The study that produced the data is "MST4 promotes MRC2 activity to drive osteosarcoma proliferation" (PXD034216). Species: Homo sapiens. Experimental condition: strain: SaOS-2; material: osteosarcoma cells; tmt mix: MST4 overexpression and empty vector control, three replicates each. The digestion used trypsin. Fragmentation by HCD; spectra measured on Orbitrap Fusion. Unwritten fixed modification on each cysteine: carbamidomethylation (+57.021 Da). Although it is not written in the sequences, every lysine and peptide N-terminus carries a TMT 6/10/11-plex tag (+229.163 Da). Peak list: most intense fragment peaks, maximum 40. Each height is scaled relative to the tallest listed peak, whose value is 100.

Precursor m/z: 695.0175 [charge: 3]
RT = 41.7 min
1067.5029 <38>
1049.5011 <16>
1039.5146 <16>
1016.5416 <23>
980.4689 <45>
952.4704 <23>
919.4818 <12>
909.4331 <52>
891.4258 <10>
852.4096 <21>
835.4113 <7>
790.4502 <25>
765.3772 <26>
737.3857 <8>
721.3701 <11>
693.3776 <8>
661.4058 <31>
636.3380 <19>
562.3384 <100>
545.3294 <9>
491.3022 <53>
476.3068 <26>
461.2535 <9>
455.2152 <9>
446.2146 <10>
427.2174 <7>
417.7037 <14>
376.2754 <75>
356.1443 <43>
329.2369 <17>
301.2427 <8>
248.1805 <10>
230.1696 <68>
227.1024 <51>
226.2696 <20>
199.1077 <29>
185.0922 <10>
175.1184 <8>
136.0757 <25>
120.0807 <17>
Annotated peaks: {"immonium F": 120.0807, "int(SP)": 185.0922, "int(PE-CO)": 199.1077, "int(PE)": 227.1024, "cleaved tag": 230.1696, "a(1)": 301.2427, "b(1)": 329.2369, "int(PEE)": 356.1443, "y(1)": 376.2754, "int(PEEV)": 455.2152, "b(2)": 476.3068, "y(2)": 491.3022, "y(3)": 562.3384, "b(3)": 636.3380, "y(4)": 661.4058, "a(4)": 737.3857, "b(4)": 765.3772, "y(5)": 790.4502, "b(5)": 852.4096, "b(6)-H2O": 891.4258, "b(6)": 909.4331, "y(6)": 919.4818, "a(7)": 952.4704, "b(7)": 980.4689, "y(7)": 1016.5416, "b(8)-H2O": 1049.5011, "b(8)": 1067.5029}
Best hit: VFCESGASPEEVADK
Match confidence: 99%
Alternative assignments: none
PTMs: only the fixed ones | Theoretical neutral mass: 2082.0345 Da | Precursor error: -1.8 ppm | Share of listed intensity explained: 85% | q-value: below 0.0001 | Source protein: Threonine synthase-like 1 (THNSL1, Q8IYQ7) | Protein's organism: Homo sapiens | Residues whose order the peaks leave open: none